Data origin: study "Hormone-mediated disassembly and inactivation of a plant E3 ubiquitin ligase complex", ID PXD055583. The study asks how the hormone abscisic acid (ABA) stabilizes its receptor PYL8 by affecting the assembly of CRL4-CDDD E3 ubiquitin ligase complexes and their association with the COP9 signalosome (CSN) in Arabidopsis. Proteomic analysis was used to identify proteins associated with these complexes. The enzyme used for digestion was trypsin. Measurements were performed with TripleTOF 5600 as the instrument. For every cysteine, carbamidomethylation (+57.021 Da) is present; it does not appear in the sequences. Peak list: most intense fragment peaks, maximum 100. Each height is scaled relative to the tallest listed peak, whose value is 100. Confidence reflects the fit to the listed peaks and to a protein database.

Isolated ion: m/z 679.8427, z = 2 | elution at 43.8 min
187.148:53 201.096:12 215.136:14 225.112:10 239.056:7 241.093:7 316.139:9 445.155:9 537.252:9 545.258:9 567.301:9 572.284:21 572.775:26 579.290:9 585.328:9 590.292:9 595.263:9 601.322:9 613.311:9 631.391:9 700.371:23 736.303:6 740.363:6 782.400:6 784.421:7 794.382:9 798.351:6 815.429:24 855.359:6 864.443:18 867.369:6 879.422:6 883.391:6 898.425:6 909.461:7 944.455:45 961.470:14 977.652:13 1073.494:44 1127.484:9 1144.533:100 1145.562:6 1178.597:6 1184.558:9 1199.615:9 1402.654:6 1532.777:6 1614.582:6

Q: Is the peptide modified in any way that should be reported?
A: No modification to report.

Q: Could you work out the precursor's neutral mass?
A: 1357.671 Da, from (m/z − 1.00728) × 2.

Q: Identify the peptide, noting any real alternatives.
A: TIAEEDKYFSR
Assignment confidence: 0.99
Other contenders: -

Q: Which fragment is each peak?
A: a2 (187.148), b2 (215.136), int(AEED) (445.155), y8(2+) (537.252), y4 (572.284), y9(2+) (572.775), y5 (700.371), y7 (944.455), y8 (1073.494), y9-NH3 (1127.484), y9 (1144.533), b10 (1184.558)

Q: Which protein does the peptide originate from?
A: Gamma-tubulin complex component 4 (GCP4, Q9M350), residues 455 to 465; it is shared, with other genes numbering 1.

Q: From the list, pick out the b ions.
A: b2 and b10.